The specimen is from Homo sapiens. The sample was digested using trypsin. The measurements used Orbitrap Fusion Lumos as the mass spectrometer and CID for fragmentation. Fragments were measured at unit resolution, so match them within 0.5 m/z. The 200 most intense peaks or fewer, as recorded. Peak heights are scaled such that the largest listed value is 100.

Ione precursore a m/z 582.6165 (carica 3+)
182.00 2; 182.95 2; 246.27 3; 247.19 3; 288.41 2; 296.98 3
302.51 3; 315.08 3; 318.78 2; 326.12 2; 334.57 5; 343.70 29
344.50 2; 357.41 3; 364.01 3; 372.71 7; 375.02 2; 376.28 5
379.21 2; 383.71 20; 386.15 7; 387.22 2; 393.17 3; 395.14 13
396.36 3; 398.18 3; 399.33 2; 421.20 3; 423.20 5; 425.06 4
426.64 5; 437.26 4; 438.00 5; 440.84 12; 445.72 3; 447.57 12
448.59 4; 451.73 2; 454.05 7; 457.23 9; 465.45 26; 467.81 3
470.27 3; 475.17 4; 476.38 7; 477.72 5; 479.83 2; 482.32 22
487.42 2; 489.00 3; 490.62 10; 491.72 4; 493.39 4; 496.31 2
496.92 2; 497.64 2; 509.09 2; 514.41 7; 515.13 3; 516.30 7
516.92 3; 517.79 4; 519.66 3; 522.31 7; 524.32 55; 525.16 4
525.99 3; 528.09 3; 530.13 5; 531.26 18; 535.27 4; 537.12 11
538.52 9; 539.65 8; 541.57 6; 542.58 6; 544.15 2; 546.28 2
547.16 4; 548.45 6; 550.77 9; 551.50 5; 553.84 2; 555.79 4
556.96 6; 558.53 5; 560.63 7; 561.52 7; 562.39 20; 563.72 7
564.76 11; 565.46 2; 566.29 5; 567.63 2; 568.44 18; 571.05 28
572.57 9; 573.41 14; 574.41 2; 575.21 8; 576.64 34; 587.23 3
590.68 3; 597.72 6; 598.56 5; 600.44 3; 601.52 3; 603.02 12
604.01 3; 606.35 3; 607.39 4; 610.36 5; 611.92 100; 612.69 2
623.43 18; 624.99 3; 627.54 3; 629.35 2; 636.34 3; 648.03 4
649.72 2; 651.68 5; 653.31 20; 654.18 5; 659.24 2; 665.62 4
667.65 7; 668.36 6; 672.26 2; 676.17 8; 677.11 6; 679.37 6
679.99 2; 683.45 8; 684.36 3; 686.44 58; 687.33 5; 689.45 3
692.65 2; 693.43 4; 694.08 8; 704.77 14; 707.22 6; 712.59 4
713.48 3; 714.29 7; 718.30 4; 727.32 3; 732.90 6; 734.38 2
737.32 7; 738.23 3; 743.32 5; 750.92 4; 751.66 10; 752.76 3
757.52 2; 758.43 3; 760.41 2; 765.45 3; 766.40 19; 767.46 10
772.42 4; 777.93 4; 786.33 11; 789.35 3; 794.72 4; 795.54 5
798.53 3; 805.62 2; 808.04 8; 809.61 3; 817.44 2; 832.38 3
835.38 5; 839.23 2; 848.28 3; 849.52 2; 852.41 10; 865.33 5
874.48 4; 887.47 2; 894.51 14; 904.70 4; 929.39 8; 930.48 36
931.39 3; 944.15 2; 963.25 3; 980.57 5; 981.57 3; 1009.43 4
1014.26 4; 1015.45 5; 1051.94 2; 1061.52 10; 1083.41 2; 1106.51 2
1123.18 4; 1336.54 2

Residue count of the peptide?
Residues: 12.

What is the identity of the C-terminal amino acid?
Arginine [R].

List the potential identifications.
  (tmt)-YEMLQDNVEGYR (prob. 99%)

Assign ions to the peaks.
m/z 395.14: y3
m/z 524.32: y4
m/z 623.43: y5
m/z 852.41: y7
m/z 490.62: y8++
m/z 393.17: b1
m/z 522.31: b2
m/z 653.31: b3
m/z 766.40: b4
m/z 383.71: b4++
m/z 894.51: b5
m/z 1009.43: b6
m/z 562.39: b7++
m/z 611.92: b8++
m/z 676.17: b9++
m/z 704.77: b10++
m/z 786.33: b11++
m/z 538.52: y9-H2O++
m/z 603.02: b8-H2O++
m/z 576.64: prec-H2O+++
m/z 525.16: y4 M+1
m/z 654.18: b3 M+1
m/z 767.46: b4 M+1